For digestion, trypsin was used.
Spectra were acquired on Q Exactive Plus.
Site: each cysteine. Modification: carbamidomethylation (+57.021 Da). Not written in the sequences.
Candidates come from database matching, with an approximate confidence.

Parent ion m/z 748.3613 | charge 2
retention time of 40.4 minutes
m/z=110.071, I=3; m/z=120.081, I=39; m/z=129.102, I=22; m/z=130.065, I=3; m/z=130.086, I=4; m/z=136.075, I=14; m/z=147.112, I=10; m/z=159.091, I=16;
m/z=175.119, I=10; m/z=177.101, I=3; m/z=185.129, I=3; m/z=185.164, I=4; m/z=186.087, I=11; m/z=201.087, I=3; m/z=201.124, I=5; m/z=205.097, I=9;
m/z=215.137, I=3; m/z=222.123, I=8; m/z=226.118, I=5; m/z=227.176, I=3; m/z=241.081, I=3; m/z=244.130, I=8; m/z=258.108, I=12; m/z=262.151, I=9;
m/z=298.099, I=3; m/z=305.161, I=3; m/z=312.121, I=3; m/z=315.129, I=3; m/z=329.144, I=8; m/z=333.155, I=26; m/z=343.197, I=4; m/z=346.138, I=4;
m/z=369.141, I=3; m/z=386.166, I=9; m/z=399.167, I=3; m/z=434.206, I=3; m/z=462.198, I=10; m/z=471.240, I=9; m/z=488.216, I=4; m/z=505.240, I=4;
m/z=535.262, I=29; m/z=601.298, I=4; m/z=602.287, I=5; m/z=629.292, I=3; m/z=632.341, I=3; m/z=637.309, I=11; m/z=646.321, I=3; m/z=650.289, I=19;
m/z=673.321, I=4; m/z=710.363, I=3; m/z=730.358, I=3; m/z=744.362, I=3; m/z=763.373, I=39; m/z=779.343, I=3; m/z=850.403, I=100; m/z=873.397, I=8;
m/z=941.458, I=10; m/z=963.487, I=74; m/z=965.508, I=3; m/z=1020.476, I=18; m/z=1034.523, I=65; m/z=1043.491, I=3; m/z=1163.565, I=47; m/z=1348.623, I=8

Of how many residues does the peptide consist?
The peptide has 13 residues.

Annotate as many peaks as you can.
850.403 → y7
963.487 → y8
1034.523 → y9
1163.565 → y10
120.081 → imm(F)
763.373 → y6
535.262 → y4
333.155 → b3
650.289 → y5
159.091 → imm(W)
258.108 → internal-QE
186.087 → internal-GQ
637.309 → y11-H2O++
462.198 → b4
175.119 → y1
262.151 → y2
205.097 → b2
386.166 → internal-GQEA
329.144 → internal-QEA
201.124 → internal-LS
315.129 → internal-GQE
177.101 → a2
629.292 → b6-NH3
305.161 → a3
201.087 → internal-EA
646.321 → b6
434.206 → a4
185.129 → internal-AL

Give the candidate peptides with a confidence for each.
FGQEALSLDSWSR
Est. probability: 99%